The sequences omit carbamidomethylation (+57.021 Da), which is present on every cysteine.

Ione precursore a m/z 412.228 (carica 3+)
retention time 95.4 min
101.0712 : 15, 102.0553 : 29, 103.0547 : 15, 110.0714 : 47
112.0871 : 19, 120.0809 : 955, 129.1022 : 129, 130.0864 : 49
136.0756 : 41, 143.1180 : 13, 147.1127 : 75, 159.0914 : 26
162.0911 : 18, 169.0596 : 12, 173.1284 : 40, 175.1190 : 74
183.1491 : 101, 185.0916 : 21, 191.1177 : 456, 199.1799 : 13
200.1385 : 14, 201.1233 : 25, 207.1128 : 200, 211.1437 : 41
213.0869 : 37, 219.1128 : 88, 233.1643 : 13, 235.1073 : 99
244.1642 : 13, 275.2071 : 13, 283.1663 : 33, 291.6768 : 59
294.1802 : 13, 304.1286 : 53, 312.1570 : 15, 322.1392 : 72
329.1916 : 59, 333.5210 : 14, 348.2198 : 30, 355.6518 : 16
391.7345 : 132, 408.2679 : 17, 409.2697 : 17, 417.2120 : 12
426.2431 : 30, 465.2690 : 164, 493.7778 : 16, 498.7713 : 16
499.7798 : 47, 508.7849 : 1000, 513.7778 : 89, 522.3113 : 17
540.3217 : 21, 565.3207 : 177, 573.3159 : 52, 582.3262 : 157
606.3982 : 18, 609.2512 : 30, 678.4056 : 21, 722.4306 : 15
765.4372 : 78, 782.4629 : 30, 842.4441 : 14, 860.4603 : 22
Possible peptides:
#1 AFSFSLPRPGR - 99%
Mods: none; Molecular formula: C57H87N17O14; Monoisotopic mass: 1233.6618 Da; Explained intensity: 78%; Bonds covered: 7 of 10; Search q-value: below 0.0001; Protein's organism: Mus musculus
Annotation: 175.1190 = y1 +R, 329.1916 = y3 +PG, 291.6768 = y5^2 +PR, 348.2198 = y6^2 +L, 782.4629 = y7 +S, 391.7345 = y7^2, 465.2690 = y8^2 +F, 508.7849 = y9^2 +S, 219.1128 = b2 +AF, 565.3207 = y5-NH3, 283.1663 = y5-NH3^2, 678.4056 = y6-NH3, 765.4372 = y7-NH3, 499.7798 = y9-H2O^2, 573.3159 = y10-H2O^2, 191.1177 = a2, 173.1284 = SL-CO internal, 183.1491 = LP-CO internal, 201.1233 = SL internal, 207.1128 = FS-CO internal, 211.1437 = LP internal, 235.1073 = FS internal, 304.1286 = SFS-H2O internal, 322.1392 = SFS internal, 112.0871 = imm R-NH3, 120.0809 = imm F

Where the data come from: Sampled organism(s): Mus musculus. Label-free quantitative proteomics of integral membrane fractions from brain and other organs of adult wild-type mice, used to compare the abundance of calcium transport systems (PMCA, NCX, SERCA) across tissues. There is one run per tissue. Sample details: genotype: wild type; material: spleen; extract: integral membrane fraction (carbonate-extracted); time: adult. The peptides come from proteins digested with trypsin.